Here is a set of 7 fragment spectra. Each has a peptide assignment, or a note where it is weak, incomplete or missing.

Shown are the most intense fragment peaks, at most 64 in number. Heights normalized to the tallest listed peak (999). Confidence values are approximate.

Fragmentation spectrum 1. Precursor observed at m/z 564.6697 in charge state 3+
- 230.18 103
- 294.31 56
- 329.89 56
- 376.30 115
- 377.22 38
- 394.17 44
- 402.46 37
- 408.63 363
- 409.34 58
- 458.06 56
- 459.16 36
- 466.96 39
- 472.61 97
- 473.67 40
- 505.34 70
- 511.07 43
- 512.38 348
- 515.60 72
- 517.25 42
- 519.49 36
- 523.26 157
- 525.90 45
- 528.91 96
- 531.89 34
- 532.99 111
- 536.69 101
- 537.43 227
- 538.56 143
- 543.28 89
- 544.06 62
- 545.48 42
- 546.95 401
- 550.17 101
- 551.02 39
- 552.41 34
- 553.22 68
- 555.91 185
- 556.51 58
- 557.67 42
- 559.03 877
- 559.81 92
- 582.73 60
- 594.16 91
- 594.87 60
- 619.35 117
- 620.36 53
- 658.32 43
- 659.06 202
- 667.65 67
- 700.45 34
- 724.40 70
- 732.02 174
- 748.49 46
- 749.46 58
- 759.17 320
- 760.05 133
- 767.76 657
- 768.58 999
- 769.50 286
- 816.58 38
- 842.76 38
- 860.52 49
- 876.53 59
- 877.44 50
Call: (tmt)-GK(tmt)DGQESRK(tmt), 0.60 / (tmt)-K(tmt)VEQENEK(tmt) with an M+1 precursor, 0.15 / other, 0.25
Fragment matches (first sequence):
559.03 precursor-H2O 3+
408.63 b4 2+
537.43 b6 2+
659.06 b8 2+
619.35 y3
376.30 y1
472.61 b5 2+
876.53 y5
620.36 y3 M+1
748.49 y4
816.58 b4
377.22 y1 M+1

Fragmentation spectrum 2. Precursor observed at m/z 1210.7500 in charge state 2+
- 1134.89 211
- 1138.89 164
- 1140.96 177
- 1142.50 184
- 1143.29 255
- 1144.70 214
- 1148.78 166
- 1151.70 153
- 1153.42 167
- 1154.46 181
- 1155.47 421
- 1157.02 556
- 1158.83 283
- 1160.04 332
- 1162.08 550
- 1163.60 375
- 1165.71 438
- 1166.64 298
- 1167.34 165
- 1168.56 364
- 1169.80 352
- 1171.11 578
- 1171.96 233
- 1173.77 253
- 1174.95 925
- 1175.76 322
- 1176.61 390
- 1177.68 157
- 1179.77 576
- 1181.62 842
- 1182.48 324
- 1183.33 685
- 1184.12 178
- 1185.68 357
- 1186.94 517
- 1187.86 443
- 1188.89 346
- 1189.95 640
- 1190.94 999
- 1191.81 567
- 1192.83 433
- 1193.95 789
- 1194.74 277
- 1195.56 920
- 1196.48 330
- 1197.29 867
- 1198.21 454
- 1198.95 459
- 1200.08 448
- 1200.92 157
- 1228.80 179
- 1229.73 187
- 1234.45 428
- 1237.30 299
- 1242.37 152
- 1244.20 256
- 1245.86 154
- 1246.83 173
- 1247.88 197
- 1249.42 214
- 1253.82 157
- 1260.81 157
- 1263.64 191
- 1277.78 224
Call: none found

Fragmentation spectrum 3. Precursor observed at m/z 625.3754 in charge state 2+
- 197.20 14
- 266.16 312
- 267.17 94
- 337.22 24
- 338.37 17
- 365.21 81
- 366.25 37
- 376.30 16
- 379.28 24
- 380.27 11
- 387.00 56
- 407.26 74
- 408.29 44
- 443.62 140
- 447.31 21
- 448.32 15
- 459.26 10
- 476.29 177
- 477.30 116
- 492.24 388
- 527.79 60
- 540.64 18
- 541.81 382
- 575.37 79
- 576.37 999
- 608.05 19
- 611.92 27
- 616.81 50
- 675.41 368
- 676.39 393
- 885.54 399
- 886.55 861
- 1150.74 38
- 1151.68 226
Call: (tmt)-M(ox)ARAGAAK(tmt), 0.60 / other, 0.40
Fragment matches:
576.37 a3
675.41 b4
575.37 y4
447.31 y2
376.30 y1

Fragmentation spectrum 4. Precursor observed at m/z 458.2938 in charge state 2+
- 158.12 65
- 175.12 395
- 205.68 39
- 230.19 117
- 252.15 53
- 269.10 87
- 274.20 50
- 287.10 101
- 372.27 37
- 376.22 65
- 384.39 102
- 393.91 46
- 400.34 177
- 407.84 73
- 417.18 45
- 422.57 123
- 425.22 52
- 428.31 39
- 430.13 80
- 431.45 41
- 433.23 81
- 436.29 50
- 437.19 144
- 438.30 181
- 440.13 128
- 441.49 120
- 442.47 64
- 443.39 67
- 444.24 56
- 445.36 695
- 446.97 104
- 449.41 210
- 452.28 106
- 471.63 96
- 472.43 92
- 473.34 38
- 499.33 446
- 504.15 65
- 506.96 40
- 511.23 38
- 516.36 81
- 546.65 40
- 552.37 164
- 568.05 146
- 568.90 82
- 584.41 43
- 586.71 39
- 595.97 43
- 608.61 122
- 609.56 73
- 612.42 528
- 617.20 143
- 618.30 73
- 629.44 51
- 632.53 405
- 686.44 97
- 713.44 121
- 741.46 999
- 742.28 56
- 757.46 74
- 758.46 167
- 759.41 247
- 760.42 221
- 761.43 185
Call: no confident match

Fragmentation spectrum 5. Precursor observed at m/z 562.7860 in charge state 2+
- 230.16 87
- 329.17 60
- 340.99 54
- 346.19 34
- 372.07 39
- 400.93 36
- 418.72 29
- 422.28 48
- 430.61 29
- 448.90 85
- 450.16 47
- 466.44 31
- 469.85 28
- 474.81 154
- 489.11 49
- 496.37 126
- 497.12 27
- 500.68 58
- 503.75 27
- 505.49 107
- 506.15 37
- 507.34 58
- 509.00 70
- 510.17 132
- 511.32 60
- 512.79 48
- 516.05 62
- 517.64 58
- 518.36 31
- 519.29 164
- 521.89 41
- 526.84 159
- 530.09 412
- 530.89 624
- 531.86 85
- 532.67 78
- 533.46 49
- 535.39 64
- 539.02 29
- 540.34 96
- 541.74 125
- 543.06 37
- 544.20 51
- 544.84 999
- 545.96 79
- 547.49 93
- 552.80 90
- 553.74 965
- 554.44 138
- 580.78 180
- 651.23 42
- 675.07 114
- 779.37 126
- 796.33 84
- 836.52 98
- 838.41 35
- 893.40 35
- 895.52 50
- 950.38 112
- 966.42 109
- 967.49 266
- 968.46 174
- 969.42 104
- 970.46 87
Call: (tmt)-GYGGSQGGGR, 0.90
Organism: Rattus norvegicus
Fragment matches:
553.74 precursor-H2O 2+
779.37 b6
675.07 y8
950.38 b9
836.52 b7
507.34 b3
544.20 y6-NH3
489.11 b3-H2O
422.28 a2
450.16 b2
651.23 b5
838.41 y9
893.40 b8
346.19 y4

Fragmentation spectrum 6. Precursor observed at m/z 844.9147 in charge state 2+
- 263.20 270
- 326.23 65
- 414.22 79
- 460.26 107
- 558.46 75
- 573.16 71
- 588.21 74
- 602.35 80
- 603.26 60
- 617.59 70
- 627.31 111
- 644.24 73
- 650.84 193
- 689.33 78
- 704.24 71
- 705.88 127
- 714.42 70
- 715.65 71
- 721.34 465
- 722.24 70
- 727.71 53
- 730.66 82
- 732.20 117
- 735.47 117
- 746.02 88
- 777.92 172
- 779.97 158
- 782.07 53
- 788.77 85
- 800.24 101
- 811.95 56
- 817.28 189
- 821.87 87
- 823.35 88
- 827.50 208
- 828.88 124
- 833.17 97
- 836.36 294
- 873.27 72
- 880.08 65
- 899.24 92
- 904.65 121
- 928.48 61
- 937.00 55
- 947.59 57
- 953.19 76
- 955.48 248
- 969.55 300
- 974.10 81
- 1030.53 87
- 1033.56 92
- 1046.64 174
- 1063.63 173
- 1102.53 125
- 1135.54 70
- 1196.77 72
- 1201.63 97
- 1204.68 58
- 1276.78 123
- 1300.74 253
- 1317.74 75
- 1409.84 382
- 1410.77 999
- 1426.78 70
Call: unidentified

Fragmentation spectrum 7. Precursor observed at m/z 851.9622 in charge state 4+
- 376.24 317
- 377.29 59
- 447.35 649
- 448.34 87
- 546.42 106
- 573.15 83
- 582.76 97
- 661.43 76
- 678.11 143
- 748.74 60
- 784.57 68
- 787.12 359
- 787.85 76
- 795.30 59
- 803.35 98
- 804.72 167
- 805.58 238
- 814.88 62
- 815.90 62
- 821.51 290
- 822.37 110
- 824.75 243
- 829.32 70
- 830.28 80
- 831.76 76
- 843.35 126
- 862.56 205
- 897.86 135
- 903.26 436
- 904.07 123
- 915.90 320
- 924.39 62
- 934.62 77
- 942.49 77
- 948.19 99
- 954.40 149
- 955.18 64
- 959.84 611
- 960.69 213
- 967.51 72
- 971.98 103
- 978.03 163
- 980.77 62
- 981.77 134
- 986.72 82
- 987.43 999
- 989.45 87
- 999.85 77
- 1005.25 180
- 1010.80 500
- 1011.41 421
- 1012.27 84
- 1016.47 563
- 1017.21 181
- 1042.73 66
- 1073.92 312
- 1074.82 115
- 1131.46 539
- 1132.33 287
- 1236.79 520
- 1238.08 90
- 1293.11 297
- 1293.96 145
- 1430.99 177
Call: (tmt)-YK(tmt)EWVDQNSPVLLDDPILC(cam)DVAK(tmt), 0.99
Fragment matches:
447.35 y2
959.84 b12 2+
1016.47 b13 2+
1131.46 b15 2+
903.26 b11 2+
376.24 y1
1073.92 b14 2+
1293.11 b18 2+
821.51 y5
862.56 b3-NH3
1005.25 y22 3+
822.37 y5 M+1
546.42 y3
582.76 b5 2+
448.34 y2 M+1
573.15 y8 2+
999.85 y16 2+
934.62 y6
942.49 y15 2+
661.43 y4
377.29 y1 M+1

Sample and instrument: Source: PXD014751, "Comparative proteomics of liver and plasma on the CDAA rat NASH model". The analysed material came from Rattus norvegicus. Recorded for this sample: strain: Han Wistar (RjHan:WI); time: 12 weeks on diet; diet: CDAA and CSAA animals mixed in one TMT plex. Proteolysis was carried out with trypsin. The measurements used Orbitrap Fusion Lumos as the mass spectrometer and CID for fragmentation. Fragments were measured at unit resolution, so match them within 0.5 m/z.